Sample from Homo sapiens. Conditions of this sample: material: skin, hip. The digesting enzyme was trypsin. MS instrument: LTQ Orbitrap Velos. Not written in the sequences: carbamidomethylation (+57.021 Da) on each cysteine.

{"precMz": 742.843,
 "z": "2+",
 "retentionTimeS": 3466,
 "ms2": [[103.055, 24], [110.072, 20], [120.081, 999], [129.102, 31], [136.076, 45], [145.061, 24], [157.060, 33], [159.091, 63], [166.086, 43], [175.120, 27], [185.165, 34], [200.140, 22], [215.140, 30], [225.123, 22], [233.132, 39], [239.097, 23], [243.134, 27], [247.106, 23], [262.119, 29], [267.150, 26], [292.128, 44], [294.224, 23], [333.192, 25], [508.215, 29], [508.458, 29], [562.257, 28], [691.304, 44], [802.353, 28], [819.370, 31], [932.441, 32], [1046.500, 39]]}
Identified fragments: {"333.19": "y2 +WK", "562.26": "y4 +DN", "691.30": "y5 +E", "819.37": "y6 +Q", "932.44": "y7 +L", "1046.50": "y8 +N", "145.06": "b2 +SG", "292.13": "b3 +F", "129.10": "y1-H2O", "262.12": "internal-FN", "120.08": "F immonium", "159.09": "W immonium"}
Candidate: SGFFNLQEDNWK (confident)
Modified residues: none | Explained intensity: 72% | Source protein: Laminin subunit alpha-2 (LAMA2, P24043) | Residues: 502-513 | Organism: Homo sapiens